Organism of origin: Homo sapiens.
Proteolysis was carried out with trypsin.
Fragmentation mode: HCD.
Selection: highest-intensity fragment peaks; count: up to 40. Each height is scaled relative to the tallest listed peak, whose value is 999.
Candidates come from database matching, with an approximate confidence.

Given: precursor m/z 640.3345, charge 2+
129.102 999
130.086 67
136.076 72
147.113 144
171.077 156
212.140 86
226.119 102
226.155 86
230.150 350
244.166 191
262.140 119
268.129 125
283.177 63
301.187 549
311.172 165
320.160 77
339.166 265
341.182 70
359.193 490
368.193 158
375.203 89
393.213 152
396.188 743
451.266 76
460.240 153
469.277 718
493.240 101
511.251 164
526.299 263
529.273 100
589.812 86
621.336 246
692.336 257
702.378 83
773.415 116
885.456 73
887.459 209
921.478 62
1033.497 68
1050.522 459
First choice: TKYNANKTPDK - 0.99
Modifications: none
Calculated monoisotopic mass: 1278.6568 Da
Matched intensity: 48%
Bond coverage: 10 of 10
Observed mass: 1278.654 Da
Order taken from the database: none
Peak identities: 147.113 (y1), 262.140 (y2), 359.193 (y3), 460.240 (y4), 702.378 (y6), 773.415 (y7), 887.459 (y8), 1050.522 (y9), 589.812 (y10(2+)), 230.150 (b2), 393.213 (b3), 692.336 (b6), 921.478 (b8), 129.102 (y1-H2O), 130.086 (y1-NH3), 341.182 (y3-H2O), 1033.497 (y9-NH3), 212.140 (b2-H2O), 375.203 (b3-H2O), 136.076 (Y immonium)